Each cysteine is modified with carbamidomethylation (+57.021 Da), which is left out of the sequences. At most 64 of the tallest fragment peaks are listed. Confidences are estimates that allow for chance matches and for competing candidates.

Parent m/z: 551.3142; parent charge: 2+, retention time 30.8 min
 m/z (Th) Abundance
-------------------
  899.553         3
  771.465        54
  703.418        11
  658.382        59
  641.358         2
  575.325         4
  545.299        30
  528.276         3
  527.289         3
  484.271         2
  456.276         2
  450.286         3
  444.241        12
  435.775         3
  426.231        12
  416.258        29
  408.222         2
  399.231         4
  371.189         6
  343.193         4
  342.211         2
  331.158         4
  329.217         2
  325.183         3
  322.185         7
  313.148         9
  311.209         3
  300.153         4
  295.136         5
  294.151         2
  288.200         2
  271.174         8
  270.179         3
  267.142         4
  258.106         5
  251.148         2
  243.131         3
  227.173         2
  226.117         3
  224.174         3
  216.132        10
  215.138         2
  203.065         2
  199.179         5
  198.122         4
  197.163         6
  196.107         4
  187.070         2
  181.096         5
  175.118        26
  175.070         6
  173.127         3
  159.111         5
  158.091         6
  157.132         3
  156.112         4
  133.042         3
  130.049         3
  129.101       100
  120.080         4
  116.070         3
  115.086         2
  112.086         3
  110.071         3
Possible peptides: {"DSKLIEGAIR": 0.99}
Theoretical neutral mass: 1100.6190 Da; Precursor error: -4.6 ppm; Matched intensity: 61%; Cleavages seen: 7 of 9; Taxon: Streptomyces coelicolor; Order not shown by the fragments: D1-S2, G7-A8
Peak identities: y1 at 175.118; y2 at 288.200; y4 at 416.258; y5 at 545.299; y6 at 658.382; y7 at 771.465; y8 at 899.553; y8++ at 450.286; b2 at 203.065; b3 at 331.158; b4 at 444.241; y1-NH3 at 158.091; y2-NH3 at 271.174; y3-NH3 at 342.211; y4-NH3 at 399.231; y5-H2O at 527.289; y5-NH3 at 528.276; y6-NH3 at 641.358; b3-H2O at 313.148; b4-H2O at 426.231; a2 at 175.070; int. EG at 187.070; int. SK-H2O at 198.122; int. LI-CO at 199.179; int. IE-CO at 215.138; int. SK at 216.132; int. LI at 227.173; int. IE at 243.131; int. EGA at 258.106; int. IEG at 300.153; int. SKL at 329.217; int. IEGA at 371.189; imm(R-NH3) at 112.086

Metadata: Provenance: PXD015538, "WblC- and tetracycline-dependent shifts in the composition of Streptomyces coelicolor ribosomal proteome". Biological source: Streptomyces coelicolor A3(2). Peptides were produced with trypsin as the protease. Mass spectrometer: Q Exactive. Fragmentation method: HCD.